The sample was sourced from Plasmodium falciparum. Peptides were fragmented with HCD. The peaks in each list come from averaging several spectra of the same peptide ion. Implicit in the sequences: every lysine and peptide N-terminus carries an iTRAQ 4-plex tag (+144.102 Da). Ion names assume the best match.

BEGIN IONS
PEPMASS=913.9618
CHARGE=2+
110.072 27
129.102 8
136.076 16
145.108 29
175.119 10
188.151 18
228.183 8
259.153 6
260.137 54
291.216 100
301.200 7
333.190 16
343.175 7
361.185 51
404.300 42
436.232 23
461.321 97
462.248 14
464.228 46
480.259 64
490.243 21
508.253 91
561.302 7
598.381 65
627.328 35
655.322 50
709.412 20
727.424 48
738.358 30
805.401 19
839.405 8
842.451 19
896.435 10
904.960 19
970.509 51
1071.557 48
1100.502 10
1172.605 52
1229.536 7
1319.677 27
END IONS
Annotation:
- y1, 291.216
- y2, 404.300
- y3, 461.321
- y4, 598.381
- y5, 727.424
- y6, 842.451
- y8, 970.509
- y9, 1071.557
- y10, 1172.605
- y11, 1319.677
- b1, 260.137
- b2, 361.185
- b3, 508.253
- b4, 655.322
- b9, 1100.502
- b10, 1229.536
- y5-H2O, 709.412
- b2-H2O, 343.175
- b3-H2O, 490.243
- b5-H2O, 738.358
- b6-H2O, 839.405
- b7-H2O, 896.435
- a2, 333.190
- a3, 480.259
- a4, 627.328
- parent-H2O++, 904.960
- H immonium, 110.072
- cleaved tag, 145.108
Assignment: DTFFTTGADEHGLK
How sure: confident
Also possible: none
Modifications: only the fixed ones